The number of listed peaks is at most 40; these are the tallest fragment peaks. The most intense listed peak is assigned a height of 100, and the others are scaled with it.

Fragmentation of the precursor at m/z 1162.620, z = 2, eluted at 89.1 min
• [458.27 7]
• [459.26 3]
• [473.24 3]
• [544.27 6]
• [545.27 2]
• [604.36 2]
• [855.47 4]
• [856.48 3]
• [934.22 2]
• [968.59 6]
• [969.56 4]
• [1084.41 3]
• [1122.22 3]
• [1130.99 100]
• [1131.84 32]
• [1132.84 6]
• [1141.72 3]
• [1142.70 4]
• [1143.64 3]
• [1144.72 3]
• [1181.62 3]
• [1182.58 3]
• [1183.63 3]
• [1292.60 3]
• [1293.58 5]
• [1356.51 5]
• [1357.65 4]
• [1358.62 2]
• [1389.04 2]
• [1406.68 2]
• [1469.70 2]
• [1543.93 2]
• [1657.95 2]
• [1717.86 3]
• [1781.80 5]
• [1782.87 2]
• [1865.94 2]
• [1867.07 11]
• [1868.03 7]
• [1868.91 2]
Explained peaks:
b2: 473.24
b3: 544.27
b3 isotope: 545.27
y2: 604.36
b6: 855.47
b7: 968.59
b7 isotope: 969.56
y9: 1356.51
y9 isotope: 1357.65
y10: 1469.70
Best hit: [TMT6plex]-GWAPTLIGYSM[Oxidation]QGLC[Nethylmaleimide]K[TMT6plex] (very likely)
Modifications: a TMT 6/10/11-plex tag on the N-terminus, oxidation on M11, N-ethylmaleimide on C15 and a TMT 6/10/11-plex tag on K16
Calculated monoisotopic mass: 2323.2110 Da
Intensity explained: 14%
Bonds covered: 5 of 15
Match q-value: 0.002
Protein match: Solute carrier family 25 member 3 (Slc25a3, Q8VEM8)
Observed mass: 2323.225 Da
Residues whose order the peaks leave open: G1-W2, P4-L6, G8-L14, C15-K16

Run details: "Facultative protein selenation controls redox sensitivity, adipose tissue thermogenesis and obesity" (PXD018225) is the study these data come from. The sample material stems from Mus musculus. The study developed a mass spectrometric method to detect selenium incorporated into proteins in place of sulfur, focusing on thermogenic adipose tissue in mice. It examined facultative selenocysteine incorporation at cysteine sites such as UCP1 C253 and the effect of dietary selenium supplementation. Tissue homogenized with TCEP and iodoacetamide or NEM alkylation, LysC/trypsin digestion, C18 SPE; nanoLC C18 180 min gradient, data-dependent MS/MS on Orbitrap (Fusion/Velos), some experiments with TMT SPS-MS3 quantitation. Enzyme: trypsin. Run on LTQ Orbitrap Velos, fragmented with CID. Expect fragment mass errors of up to 0.5 m/z.